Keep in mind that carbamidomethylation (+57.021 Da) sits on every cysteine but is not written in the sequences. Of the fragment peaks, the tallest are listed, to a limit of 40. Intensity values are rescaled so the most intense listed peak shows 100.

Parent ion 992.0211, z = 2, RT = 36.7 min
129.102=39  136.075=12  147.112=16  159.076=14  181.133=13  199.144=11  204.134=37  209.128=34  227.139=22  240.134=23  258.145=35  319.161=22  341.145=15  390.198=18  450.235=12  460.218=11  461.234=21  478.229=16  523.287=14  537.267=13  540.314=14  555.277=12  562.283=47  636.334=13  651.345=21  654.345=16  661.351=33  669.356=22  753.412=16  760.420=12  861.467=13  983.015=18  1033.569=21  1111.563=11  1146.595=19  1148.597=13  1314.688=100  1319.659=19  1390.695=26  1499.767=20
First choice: [Acetyl]-LAEKGQPAGDLTVVTAADGK
Assignment confidence: 0.85
Monoisotopic mass: 1982.0320 Da | Precursor mass error: -2.2 ppm | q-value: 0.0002 | Neutral mass: 1982.028 Da | Order not fixed by the main ion series: L1-A2, E3-K4, G5-Q6, P7-A8, G9-L11
Peaks accounted for: 129.102 y1-H2O, 147.112 y1, 199.144 a2, 204.134 y2, 209.128 b2-H2O, 227.139 b2, 240.134 EK-H2O internal, 258.145 EK internal, 319.161 y3, 341.145 PAGD internal, 390.198 y4, 461.234 y5, 523.287 b5-H2O, 555.277 PAGDLT internal, 562.283 y6, 651.345 b6-H2O, 661.351 y7, 669.356 b6, 760.420 y8, 861.467 y9, 983.015 prec-H2O^2, 1146.595 y12, 1314.688 y14, 1499.767 y16

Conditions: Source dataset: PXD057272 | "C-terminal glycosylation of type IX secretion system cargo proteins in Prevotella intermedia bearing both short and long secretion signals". The sample is from Prevotella intermedia ATCC 25611 = DSM 20706. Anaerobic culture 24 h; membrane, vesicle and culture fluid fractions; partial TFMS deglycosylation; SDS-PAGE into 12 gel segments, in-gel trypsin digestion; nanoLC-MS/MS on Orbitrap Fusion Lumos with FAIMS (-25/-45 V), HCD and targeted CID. The sample: strain: ATCC 25611; medium: brain-heart infusion and tryptic soy broth with hemin, vitamin K and cysteine; time: 24 h growth. The digest was prepared with trypsin. Note that the instrument was Orbitrap Fusion Lumos.